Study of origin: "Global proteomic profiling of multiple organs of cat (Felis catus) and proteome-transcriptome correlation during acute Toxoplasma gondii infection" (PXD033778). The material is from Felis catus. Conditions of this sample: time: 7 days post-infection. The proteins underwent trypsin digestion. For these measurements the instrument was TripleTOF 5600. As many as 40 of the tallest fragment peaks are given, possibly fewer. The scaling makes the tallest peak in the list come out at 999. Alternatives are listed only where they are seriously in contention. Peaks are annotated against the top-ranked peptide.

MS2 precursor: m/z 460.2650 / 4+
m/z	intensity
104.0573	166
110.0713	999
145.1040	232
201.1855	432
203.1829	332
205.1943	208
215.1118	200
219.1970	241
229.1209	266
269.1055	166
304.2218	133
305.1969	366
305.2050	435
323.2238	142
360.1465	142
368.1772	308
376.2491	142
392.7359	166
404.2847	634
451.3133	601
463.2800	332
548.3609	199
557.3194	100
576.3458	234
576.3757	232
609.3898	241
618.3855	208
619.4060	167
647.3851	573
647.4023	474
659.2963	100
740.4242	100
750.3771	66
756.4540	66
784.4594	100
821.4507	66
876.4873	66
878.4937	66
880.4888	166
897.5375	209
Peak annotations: 451.3133: y1, 376.2491: b1, 463.2800: b2, 576.3757: b3, 647.4023: b4, 784.4594: b5, 392.7359: b5++, 897.5375: b6, 548.3609: a3, 619.4060: a4, 110.0713: immonium H
Peptide: (itraq8)-ASLAHLLDMMK(itraq8) [almost certain]
PTMs: an iTRAQ 8-plex tag on the N-terminus and an iTRAQ 8-plex tag on K11
Elemental formula: C67[13C]14H140N20[15N]2O21S2
Calculated monoisotopic mass: 1837.0415 Da
Share of listed intensity explained: 36%
Cleavages seen: 7 of 10
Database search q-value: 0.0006
Protein: Inositol 1,4,5-trisphosphate receptor (ITPR3, A0ABI7YNJ1)
Position in protein: 1337-1347
Species: Felis catus
Observed mass: 1837.031 Da